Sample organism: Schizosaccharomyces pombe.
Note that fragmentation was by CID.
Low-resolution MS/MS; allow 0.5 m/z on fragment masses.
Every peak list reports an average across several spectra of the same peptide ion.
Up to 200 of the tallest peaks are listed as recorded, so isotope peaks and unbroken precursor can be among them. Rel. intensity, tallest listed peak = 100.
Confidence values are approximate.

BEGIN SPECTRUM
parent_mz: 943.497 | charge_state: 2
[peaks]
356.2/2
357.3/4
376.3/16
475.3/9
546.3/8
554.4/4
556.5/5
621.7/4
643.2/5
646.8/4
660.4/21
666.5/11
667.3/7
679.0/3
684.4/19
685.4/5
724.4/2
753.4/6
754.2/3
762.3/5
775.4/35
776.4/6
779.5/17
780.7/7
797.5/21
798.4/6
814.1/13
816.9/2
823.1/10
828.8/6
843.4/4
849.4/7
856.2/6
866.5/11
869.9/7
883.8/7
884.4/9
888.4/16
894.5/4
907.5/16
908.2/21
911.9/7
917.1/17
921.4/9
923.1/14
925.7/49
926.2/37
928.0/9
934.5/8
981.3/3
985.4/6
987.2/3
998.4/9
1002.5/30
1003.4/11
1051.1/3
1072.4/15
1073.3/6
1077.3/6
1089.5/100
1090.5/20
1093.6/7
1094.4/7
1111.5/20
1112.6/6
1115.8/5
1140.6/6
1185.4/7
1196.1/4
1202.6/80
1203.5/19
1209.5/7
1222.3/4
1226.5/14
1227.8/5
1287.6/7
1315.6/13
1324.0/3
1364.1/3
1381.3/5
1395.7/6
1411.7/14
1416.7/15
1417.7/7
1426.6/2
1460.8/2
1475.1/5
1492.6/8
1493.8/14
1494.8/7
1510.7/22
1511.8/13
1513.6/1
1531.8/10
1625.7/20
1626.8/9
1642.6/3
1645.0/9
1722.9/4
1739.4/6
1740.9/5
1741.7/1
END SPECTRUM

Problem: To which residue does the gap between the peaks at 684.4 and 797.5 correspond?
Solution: The residue mass of leucine or isoleucine (L/I) is 113.1, which matches the gap of 113.1.

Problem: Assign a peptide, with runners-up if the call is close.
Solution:
- LQLDTIISNIDNAVDNK (almost certain)

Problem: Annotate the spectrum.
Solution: {"1089.5": "y10", "1202.6": "y11", "775.4": "y7", "1002.5": "y9", "1510.7": "b14", "797.5": "b7", "660.4": "y6", "1111.5": "b10", "1625.7": "b15", "1090.5": "y10 13C", "684.4": "b6", "1203.5": "y11 13C", "779.5": "b7-H2O", "888.4": "y8", "376.3": "y3", "1072.4": "y10-NH3", "1416.7": "y13", "1226.5": "b11", "1411.7": "b13", "1493.8": "b14-NH3", "1315.6": "y12", "1511.8": "b14 13C", "814.1": "y15-H2O^2+", "666.5": "b6-H2O", "866.5": "b8-H2O", "1003.4": "y9 13C", "1531.8": "y14", "823.1": "y15^2+", "1645.0": "y15", "475.3": "y4", "884.4": "b8", "998.4": "b9", "546.3": "y5", "934.5": "prec-H2O^2+", "1093.6": "b10-H2O", "1494.8": "b14-NH3 13C", "1417.7": "y13 13C", "985.4": "y9-NH3", "776.4": "y7 13C", "798.4": "b7 13C", "1112.6": "b10 13C", "1073.3": "y10-NH3 13C", "685.4": "b6 13C", "643.2": "y6-NH3", "1722.9": "b16-NH3", "554.4": "b5-NH3"}